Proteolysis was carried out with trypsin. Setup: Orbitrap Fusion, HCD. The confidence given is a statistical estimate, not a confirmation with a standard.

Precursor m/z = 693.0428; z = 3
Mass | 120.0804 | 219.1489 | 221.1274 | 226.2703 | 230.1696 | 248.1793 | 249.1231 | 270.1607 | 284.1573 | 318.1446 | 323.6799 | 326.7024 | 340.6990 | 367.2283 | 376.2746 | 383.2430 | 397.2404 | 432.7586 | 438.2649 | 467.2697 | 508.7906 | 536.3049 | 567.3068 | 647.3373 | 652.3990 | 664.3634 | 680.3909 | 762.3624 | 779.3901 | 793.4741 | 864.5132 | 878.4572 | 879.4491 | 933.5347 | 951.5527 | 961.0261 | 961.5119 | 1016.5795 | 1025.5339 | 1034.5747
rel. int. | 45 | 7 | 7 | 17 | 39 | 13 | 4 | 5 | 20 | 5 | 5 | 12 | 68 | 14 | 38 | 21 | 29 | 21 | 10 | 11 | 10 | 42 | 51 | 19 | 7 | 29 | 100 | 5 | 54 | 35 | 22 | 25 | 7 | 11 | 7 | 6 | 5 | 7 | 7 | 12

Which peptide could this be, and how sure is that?
(tmt)-HAELIASTFVDQC(cam)K(tmt) (confident, 99%)

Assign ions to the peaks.
120.0804 imm. F
221.1274 int TF-CO
230.1696 cleaved tag
249.1231 int TF
284.1573 b3++
340.6990 b4++
367.2283 b1
376.2746 y1
397.2404 b5++
432.7586 b6++
438.2649 b2
467.2697 b7-H2O++
536.3049 y2
567.3068 b3
647.3373 y3-NH3
652.3990 a4
664.3634 y3
680.3909 b4
762.3624 y4-NH3
779.3901 y4
793.4741 b5
864.5132 b6
878.4572 y5
933.5347 b7-H2O
1025.5339 y6
1034.5747 b8-H2O